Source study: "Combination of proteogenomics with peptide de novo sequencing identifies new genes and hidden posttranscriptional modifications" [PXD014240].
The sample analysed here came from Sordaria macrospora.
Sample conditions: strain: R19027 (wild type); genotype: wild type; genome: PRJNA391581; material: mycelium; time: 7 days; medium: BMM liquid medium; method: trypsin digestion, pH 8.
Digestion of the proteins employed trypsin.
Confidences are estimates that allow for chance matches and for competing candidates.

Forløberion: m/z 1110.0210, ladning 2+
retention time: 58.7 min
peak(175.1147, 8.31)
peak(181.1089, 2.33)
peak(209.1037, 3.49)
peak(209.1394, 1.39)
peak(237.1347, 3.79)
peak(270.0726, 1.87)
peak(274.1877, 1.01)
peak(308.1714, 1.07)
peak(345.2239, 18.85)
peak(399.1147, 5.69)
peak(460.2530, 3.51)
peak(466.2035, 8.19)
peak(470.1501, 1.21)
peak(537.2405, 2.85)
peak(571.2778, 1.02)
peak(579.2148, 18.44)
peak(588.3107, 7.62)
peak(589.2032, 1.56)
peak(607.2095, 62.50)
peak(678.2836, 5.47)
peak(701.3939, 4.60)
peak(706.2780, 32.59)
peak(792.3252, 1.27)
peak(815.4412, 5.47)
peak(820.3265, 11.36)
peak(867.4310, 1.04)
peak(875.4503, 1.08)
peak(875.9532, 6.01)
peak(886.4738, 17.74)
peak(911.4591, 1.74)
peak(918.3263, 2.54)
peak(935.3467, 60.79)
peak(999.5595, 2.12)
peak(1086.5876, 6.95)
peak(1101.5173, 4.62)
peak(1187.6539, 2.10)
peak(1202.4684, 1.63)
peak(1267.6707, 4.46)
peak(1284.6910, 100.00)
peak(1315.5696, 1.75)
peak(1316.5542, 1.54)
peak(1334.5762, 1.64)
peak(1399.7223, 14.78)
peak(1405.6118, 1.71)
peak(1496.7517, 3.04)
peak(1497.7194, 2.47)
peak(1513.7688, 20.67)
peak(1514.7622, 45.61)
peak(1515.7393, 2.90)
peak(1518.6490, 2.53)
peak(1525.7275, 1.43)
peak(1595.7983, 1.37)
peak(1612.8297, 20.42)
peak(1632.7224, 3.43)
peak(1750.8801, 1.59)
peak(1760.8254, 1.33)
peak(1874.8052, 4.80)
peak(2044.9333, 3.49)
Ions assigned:
274.1877	y(2)
345.2239	y(3)
460.2530	y(4)
588.3107	y(5)
701.3939	y(6)
815.4412	y(7)
886.4738	y(8)
999.5595	y(9)
1086.5876	y(10)
1187.6539	y(11)
1284.6910	y(12)
1399.7223	y(13)
1513.7688	y(14)
1612.8297	y(15)
875.4503	y(16) 2+
270.0726	b(3)
399.1147	b(4)
470.1501	b(5)
607.2095	b(6)
706.2780	b(7)
820.3265	b(8)
935.3467	b(9)
1518.6490	b(15)
1874.8052	b(18)
2044.9333	b(20)
571.2778	y(5)-NH3
1267.6707	y(12)-NH3
1496.7517	y(14)-NH3
1595.7983	y(15)-NH3
589.2032	b(6)-H2O
918.3263	b(9)-NH3
1202.4684	b(12)-H2O
1315.5696	b(13)-H2O
1316.5542	b(13)-NH3
579.2148	a(6)
678.2836	a(7)
792.3252	a(8)
1101.5173	precursor-NH3 2+
181.1089	internal-AH-CO
209.1037	internal-AH
209.1394	internal-HV-CO
237.1347	internal-HV
308.1714	internal-AHV
466.2035	internal-HVND
Interpretation: DN[-17.0265]GEAHVNDPTSIANIQDAVR (more likely than not)